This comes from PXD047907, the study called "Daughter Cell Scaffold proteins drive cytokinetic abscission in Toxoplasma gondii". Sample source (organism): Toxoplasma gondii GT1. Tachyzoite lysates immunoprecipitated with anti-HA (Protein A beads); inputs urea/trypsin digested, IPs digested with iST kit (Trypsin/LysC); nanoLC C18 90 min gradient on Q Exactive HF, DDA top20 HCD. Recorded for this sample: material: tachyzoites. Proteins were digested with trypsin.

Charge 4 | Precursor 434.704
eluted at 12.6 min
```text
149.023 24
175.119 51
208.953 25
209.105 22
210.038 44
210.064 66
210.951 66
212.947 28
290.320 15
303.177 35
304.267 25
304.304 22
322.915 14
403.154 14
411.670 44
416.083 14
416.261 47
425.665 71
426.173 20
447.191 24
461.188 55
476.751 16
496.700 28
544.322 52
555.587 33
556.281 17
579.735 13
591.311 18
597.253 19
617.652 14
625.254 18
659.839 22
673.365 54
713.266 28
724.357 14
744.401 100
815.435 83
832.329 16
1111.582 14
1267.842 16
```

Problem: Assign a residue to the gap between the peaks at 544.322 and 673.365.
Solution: Gap 129.043: glutamate (E), residue mass 129.043.

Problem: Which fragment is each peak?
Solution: 175.12: y1, 303.18: y2, 416.26: y3, 544.32: y4, 673.37: y5, 744.40: y6, 815.44: y7, 476.75: y8^2, 591.31: y11^2, 659.84: y12^2, 724.36: y13^2, 555.59: y15^3, 713.27: b7, 461.19: b9^2, 496.70: b10^2, 209.11: internal HA

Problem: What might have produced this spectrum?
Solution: AGC(+57.02)EHASAHAAEQLQR
Confidence: 99%